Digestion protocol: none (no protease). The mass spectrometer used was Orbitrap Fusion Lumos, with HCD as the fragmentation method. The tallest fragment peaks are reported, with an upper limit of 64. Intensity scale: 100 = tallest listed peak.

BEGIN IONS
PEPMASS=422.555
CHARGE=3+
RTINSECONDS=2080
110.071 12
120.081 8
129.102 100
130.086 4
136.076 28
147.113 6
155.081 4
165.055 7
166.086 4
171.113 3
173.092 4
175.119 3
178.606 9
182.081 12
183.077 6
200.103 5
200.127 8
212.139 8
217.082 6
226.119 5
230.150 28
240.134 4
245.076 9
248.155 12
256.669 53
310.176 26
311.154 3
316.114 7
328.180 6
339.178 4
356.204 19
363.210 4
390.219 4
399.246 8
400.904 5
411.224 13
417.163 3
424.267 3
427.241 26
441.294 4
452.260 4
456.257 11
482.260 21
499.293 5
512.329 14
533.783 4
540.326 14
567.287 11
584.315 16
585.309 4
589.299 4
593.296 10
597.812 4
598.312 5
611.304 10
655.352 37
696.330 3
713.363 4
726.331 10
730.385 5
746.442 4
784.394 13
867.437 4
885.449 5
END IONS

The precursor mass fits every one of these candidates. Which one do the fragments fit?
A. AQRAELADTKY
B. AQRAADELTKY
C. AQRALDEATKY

Answer: C
b and y ions matched: 9 for A, 9 for B and 16 for C.

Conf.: 99%
Matched peaks: 136.076 imm Y | 178.606 b3 2+ | 182.081 y1 | 183.077 b2-NH3 | 200.103 b2 | 310.176 y2 | 316.114 int. DEA | 328.180 b6 2+ | 339.178 b3-NH3 | 356.204 b3 | 399.246 a4 | 411.224 y3 | 417.163 int. DEAT | 427.241 b4 | 456.257 int. RALD | 482.260 y4 | 512.329 a5 | 533.783 y9 2+ | 540.326 b5 | 589.299 y10-NH3 2+ | 593.296 y5-H2O | 597.812 y10 2+ | 598.312 y10 2+ isotope | 611.304 y5 | 655.352 b6 | 726.331 y6 | 784.394 b7